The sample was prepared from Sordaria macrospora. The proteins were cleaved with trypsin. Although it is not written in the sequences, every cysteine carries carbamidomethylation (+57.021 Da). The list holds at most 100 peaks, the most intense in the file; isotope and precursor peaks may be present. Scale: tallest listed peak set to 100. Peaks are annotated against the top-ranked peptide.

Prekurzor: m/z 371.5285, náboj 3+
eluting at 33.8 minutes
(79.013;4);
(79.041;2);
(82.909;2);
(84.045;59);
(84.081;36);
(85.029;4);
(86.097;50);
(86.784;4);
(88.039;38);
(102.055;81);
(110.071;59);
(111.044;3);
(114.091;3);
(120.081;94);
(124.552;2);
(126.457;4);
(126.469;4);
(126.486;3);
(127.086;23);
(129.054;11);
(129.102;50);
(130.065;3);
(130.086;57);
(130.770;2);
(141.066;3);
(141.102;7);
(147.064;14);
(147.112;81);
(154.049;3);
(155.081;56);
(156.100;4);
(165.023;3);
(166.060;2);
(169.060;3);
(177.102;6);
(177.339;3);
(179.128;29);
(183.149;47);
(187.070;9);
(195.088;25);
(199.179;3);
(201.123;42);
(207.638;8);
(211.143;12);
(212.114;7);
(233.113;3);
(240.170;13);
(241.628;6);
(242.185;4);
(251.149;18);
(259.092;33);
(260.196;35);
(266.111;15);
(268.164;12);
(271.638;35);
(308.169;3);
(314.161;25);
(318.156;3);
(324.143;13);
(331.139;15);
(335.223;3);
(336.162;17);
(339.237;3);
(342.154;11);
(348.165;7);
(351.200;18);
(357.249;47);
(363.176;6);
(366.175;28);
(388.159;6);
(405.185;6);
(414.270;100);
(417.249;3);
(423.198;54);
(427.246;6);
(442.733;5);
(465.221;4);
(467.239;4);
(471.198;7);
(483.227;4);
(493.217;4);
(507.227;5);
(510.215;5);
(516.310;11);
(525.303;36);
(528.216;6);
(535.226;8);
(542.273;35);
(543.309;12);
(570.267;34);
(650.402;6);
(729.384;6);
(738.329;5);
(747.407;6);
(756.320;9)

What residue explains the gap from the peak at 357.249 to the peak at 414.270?
Peak-to-peak difference 57.021; matches glycine (G), residue mass 57.021.

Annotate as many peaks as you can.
[(147.112, "y1"), (260.196, "y2"), (357.249, "y3"), (179.128, "y3^2"), (414.270, "y4"), (207.638, "y4^2"), (543.309, "y5"), (747.407, "y7"), (442.733, "y8^2"), (366.175, "b3"), (423.198, "b4"), (570.267, "b5"), (756.320, "b7"), (129.102, "y1-18"), (130.086, "y1-17"), (242.185, "y2-18"), (339.237, "y3-18"), (525.303, "y5-18"), (729.384, "y7-18"), (348.165, "b3-18"), (405.185, "b4-18"), (88.039, "a1"), (201.123, "a2"), (542.273, "a5"), (127.086, "int(GP-28)"), (155.081, "int(GP)"), (169.060, "int(EG-18)"), (183.149, "int(PI-28)"), (187.070, "int(EG)"), (195.088, "int(HG)"), (211.143, "int(PI)"), (251.149, "int(IH)"), (268.164, "int(GPI)"), (308.169, "int(IHG)"), (342.154, "int(HGF)"), (471.198, "int(HGFE)"), (84.045, "E-18 immonium"), (84.081, "K-17 immonium"), (86.097, "L/I immonium"), (102.055, "E immonium"), (110.071, "H immonium"), (120.081, "F immonium")]

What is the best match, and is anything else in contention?
DIHGFEGPIK - 0.99